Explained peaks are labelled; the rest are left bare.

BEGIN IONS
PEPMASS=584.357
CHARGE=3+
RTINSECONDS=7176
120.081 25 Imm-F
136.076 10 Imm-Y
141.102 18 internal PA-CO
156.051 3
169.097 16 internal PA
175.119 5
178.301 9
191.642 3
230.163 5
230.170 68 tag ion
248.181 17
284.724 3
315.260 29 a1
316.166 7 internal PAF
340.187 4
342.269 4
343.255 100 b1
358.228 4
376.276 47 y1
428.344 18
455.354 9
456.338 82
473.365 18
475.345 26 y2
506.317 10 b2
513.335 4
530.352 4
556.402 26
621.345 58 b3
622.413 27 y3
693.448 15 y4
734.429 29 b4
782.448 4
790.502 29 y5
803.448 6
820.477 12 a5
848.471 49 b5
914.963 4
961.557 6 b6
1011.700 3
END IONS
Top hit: [+229.1629]-IYDLNIPAFVK[+229.1629] (0.99)
Chemical formula: C79[13C]8H137N15[15N]2O20
Calculated monoisotopic mass: 1750.0435 Da
Share of listed intensity explained: 71%
Backbone bonds with an ion: 10 of 10
Source protein: Cytoplasmic protein NCK2 (Nck2, O55033)
Organism: Mus musculus
Measured neutral mass: 1750.049 Da
Order not fixed by the main ion series: none

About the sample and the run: Sample organism: Mus musculus. Sample details: material: spinal cord, Triton X-100 insoluble fraction; extract: 0.5% Triton X-100 insoluble fraction. Proteolytic enzyme: trypsin. Instrument | Orbitrap Fusion Lumos.